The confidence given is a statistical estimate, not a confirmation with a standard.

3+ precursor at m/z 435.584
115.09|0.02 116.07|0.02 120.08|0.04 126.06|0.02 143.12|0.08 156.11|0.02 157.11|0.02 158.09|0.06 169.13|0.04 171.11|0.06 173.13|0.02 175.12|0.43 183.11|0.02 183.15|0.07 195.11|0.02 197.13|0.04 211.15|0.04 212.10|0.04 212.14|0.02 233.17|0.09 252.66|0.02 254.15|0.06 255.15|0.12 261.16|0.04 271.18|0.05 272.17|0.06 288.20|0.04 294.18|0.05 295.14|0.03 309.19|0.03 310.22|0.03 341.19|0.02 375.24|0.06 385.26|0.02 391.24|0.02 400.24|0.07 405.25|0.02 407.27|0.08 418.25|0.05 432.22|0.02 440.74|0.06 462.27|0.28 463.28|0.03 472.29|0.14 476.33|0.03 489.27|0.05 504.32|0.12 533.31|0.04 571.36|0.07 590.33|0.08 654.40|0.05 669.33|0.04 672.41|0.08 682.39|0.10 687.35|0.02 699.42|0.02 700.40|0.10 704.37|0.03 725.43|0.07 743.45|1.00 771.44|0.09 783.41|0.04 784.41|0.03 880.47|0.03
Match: VPLPPPNGASSLR (99%)
Molecular formula: C58H97N17O17
Explained intensity: 36%
Neutral mass: 1303.730 Da
Peak labels: 157.11 -> y1-H2O | 158.09 -> y1-NH3 | 169.13 -> a2 | 175.12 -> y1 | 197.13 -> b2 | 271.18 -> y2-NH3 | 288.20 -> y2 | 310.22 -> b3 | 375.24 -> y3 | 405.25 -> int PLPP | 407.27 -> b4 | 440.74 -> y9-H2O^2 | 462.27 -> y4 | 476.33 -> a5 | 489.27 -> y10-H2O^2 | 504.32 -> b5 | 533.31 -> y5 | 590.33 -> y6 | 687.35 -> y7-NH3 | 704.37 -> y7 | 783.41 -> y8-H2O | 784.41 -> y8-NH3 | 880.47 -> y9-H2O

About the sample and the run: Sample: Homo sapiens. Proteins were digested with trypsin. Fragmentation by HCD.